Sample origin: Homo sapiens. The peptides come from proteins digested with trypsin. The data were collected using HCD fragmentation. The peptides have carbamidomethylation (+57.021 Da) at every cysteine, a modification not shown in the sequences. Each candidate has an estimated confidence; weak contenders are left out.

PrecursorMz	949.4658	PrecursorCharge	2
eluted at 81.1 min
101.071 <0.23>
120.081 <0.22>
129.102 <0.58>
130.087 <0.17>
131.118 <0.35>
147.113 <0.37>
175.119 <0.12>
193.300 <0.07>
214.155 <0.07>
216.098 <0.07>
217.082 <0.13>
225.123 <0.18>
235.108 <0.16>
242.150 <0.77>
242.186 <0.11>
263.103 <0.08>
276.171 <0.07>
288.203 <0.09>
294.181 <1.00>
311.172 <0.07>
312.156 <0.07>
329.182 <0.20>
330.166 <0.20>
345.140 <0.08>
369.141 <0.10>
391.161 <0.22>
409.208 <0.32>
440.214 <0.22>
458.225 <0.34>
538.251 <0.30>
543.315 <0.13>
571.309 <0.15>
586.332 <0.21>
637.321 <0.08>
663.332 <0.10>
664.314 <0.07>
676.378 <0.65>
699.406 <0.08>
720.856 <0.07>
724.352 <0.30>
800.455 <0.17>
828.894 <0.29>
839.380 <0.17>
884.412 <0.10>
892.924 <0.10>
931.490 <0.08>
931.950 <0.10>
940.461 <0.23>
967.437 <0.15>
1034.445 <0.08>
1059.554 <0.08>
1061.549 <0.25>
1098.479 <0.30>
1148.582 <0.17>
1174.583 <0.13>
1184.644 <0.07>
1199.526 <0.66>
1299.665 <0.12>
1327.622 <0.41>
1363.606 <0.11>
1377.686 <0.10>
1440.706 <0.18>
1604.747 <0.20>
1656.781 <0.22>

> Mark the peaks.
147.113 -> y1, 294.181 -> y2, 409.208 -> y3, 538.251 -> y4, 637.321 -> y5, 724.352 -> y6, 839.380 -> y7, 967.437 -> y8, 1098.479 -> y9, 1199.526 -> y10, 1327.622 -> y11, 664.314 -> y11^2+, 1440.706 -> y12, 720.856 -> y12^2+, 1656.781 -> y14, 828.894 -> y14^2+, 892.924 -> y15^2+, 242.150 -> b2, 329.182 -> b3, 458.225 -> b4, 571.309 -> b5, 699.406 -> b6, 800.455 -> b7, 931.490 -> b8, 1059.554 -> b9, 1174.583 -> b10, 1604.747 -> b14, 129.102 -> y1-H2O, 130.087 -> y1-NH3, 276.171 -> y2-H2O, 884.412 -> y15-NH3^2+, 225.123 -> b2-NH3, 311.172 -> b3-H2O, 312.156 -> b3-NH3, 440.214 -> b4-H2O, 214.155 -> a2, 543.315 -> a5, 940.461 -> precursor-H2O^2+, 216.098 -> int. QS, 217.082 -> int. SE, 235.108 -> int. DF-CO, 242.186 -> int. LK, 263.103 -> int. DF, 330.166 -> int. SEL, 345.140 -> int. QSE, 101.071 -> immonium Q, 120.081 -> immonium F

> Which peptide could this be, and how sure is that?
LQSELKTMQDSVEDFK
Match confidence: firm
Next best: none found

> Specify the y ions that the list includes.
y1, y2, y3, y4, y5, y6, y7, y8, y9, y10, y11, y12, y14 and y15.

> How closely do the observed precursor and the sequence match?
Using the theoretical m/z of 949.4642, one obtains an error of +1.7 ppm.

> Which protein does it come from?
Keratin, type II cytoskeletal 4 (KRT4, P19013), residues 209 to 224.